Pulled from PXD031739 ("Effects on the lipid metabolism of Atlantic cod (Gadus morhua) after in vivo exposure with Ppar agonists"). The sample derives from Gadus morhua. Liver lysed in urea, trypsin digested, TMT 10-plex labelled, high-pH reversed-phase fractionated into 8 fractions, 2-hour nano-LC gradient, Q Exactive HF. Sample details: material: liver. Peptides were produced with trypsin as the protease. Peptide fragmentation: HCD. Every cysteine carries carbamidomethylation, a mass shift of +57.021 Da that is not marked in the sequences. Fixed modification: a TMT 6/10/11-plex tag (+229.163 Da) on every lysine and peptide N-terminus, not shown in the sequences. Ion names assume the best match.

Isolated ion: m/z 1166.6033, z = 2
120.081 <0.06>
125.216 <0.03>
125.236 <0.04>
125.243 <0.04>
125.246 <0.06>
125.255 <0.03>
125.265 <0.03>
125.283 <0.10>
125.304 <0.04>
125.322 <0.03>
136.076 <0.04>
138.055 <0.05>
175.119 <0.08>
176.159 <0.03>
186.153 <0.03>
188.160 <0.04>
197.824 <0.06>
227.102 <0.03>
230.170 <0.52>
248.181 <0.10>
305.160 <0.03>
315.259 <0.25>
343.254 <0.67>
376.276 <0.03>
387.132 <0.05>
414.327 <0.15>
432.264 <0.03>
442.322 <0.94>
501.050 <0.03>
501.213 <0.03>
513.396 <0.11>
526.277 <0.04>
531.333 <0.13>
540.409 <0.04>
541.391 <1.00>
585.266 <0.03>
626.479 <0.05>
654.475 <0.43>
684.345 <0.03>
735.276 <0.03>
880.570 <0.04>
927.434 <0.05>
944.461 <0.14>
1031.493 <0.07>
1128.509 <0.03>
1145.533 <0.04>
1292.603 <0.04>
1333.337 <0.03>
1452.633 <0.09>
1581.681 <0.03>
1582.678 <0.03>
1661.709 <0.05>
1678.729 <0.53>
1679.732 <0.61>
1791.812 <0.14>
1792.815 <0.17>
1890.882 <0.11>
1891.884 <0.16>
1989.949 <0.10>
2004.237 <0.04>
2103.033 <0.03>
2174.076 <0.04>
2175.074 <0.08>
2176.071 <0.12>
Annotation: y_1 +R (175.12), y_4 +GFF (526.28), y_6 +GT (684.35), y_8 +PY (944.46), y_9 +S (1031.49), y_10 +N (1145.53), y_11 +F (1292.60), y_12 +C (1452.63), y_13 +E (1581.68), y_14 +P (1678.73), y_15 +L (1791.81), y_16 +V (1890.88), y_17 +V (1989.95), b_1 +L (343.25), b_2 +V (442.32), b_3 +V (541.39), b_4 +L (654.48), b_6 +PE (880.57), y_2-17 (305.16), y_8-17 (927.43), y_10-17 (1128.51), y_14-17 (1661.71), a_1 (315.26), a_2 (414.33), a_3 (513.40), a_4 (626.48), internal PE (227.10), internal PEC (387.13), internal PECFNS (735.28), immonium F (120.08), immonium Y (136.08), intact tag (230.17), y_13 iso1 (1582.68), y_14 iso1 (1679.73), y_15 iso1 (1792.82), y_16 iso1 (1891.88)
ID: LVVLPECFNSPYGTGFFR - 99%
Mods: only the fixed ones
Molecular formula: C107[13C]4H163N24[15N]O28S
Theoretical neutral mass: 2331.1925 Da
Intensity explained: 84%
Backbone bonds with an ion: 13 of 17
Protein: omega-amidase (NIT2, A0A8C4Z295)
Protein positions: 45-62
Taxon: Gadus morhua
Observed mass: 2331.192 Da